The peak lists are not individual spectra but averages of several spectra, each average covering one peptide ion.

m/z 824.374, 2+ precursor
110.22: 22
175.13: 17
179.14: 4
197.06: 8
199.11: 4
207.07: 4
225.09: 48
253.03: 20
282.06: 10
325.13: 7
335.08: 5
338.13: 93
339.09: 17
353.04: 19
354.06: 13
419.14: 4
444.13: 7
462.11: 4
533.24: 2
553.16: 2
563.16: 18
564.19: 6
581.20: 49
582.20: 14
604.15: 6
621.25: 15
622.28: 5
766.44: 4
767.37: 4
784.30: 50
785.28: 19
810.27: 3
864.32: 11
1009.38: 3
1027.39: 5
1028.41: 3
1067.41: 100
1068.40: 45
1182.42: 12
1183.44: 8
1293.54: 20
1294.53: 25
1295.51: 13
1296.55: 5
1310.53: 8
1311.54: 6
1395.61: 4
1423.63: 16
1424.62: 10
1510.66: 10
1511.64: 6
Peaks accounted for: y1 +R = 175.13, y2 +Y = 338.13, y5 +PAD = 621.25, y6 +Y = 784.30, y9 +PAD = 1067.41, y10 +D = 1182.42, y11 +L = 1295.51, y13 +GA = 1423.63, y14 +S = 1510.66, b2 +HS = 225.09, b3 +G = 282.06, b4 +A = 353.04, b6 +LD = 581.20, b9 +PAD = 864.32, b10 +Y = 1027.39, b13 +PAD = 1310.53, y5-NH3 = 604.15, y6-H2O = 766.44, b2-H2O = 207.07, b4-H2O = 335.08, b6-H2O = 563.16, b10-H2O = 1009.38, a2 = 197.06, a4 = 325.13, a6 = 553.16, b6 M+1 = 582.20, y5 M+1 = 622.28, y6 M+1 = 785.28, b10 M+1 = 1028.41, y9 M+1 = 1068.40, y10 M+1 = 1183.44, y11 M+1 = 1296.55, b13 M+1 = 1311.54, y13 M+1 = 1424.62, y14 M+1 = 1511.64
Peptide: HSGALDPADYPADYR (prob. 0.99)
Modifications: none | Theoretical neutral mass: 1646.7325 Da | Intensity explained: 80% | Backbone bonds with an ion: 10 of 14 | Protein: DIMBOA UDP-glucosyltransferase BX9 (BX9, B4G072) | Position in protein: 46-60 | Residues the ladder does not order: P7-D9, P11-D13

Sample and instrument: The sample derives from Zea mays. Fragmentation technique: HCD. MS2 resolution: low (0.5 m/z tolerance).